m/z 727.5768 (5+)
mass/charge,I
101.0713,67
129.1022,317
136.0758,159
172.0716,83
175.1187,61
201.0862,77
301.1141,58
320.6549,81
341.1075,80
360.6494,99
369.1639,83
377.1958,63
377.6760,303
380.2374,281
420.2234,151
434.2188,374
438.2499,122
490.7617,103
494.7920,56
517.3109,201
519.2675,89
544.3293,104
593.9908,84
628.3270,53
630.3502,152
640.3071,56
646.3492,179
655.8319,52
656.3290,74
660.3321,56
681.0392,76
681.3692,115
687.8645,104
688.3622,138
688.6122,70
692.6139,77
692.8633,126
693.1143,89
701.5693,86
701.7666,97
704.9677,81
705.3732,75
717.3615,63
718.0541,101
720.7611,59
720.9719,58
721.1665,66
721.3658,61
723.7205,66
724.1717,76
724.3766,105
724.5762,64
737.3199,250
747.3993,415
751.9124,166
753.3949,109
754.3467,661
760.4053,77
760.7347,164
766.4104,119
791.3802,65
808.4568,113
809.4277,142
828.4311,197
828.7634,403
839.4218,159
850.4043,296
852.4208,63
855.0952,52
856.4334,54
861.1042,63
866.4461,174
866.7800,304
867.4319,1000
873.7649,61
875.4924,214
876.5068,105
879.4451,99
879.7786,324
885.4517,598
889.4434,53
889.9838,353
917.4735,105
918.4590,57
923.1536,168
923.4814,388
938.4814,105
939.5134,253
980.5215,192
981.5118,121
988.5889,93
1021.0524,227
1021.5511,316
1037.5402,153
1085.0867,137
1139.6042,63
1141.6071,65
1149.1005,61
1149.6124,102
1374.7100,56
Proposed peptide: NPQREEIIGNGEQQYVYLKDGDVIKTEGATLR (0.99)
Intensity explained: 70%; Bond coverage: 23 of 31; Protein match: Endoribonuclease LACTB2 (LACTB2, Q53H82); Position in protein: 107-138; Species: Homo sapiens; Precursor neutral mass: 3632.848 Da; Residues the ladder does not order: N1-P2, Q3-E6, G21-D22, G28-L31
Ion assignments: Imm-Q at 101.0713, Imm-Y at 136.0758, internal GN at 172.0716, y1 at 175.1187, internal NGE at 301.1141, b6-NH3 2+ at 369.1639, b6 2+ at 377.6760, b7 2+ at 434.2188, y8 2+ at 438.2499, b8 2+ at 490.7617, y9 2+ at 494.7920, y5 at 517.3109, b9 2+ at 519.2675, y10 2+ at 544.3293, y12 2+ at 630.3502, internal PQREE at 640.3071, y6 at 646.3492, y18 3+ at 681.0392, y18 3+ M+1 at 681.3692, y13 2+ at 687.8645, y13 2+ M+1 at 688.3622, y19 3+ at 723.7205, precursor-NH3 5+ at 724.1717, precursor-NH3 5+ M+1 at 724.3766, precursor-NH3 5+ M+2 at 724.5762, b6-NH3 at 737.3199, y7 at 747.3993, y14 2+ at 751.9124, b6 at 754.3467, y20 3+ at 766.4104, y15 2+ at 808.4568, y21 3+ at 809.4277, y22 3+ at 828.4311, y22 3+ M+1 at 828.7634, b7-NH3 at 850.4043, y23 3+ at 866.4461, y23 3+ M+1 at 866.7800, b7 at 867.4319, y8 at 875.4924, y24 3+ at 885.4517, y16 2+ at 889.9838, y25 3+ at 923.1536, y25 3+ M+1 at 923.4814, y17 2+ at 939.5134, b8 at 980.5215, y9 at 988.5889, y18 2+ at 1021.0524, y18 2+ M+1 at 1021.5511, b9 at 1037.5402, y19 2+ at 1085.0867, y30 3+ at 1141.6071, y20 2+ at 1149.1005, y13 at 1374.7100

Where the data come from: Sample source (organism): Homo sapiens. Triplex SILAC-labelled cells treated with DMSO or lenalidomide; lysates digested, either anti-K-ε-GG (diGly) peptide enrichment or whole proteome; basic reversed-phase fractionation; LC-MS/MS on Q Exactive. Sample details: extract: whole proteome; method: triplex SILAC (light/medium/heavy), basic reversed-phase fractionation, Q Exactive; silac mix: light DMSO, medium lenalidomide 1 uM, heavy lenalidomide 10 uM; fraction: 01. Digest: trypsin. Fragmentation method: HCD.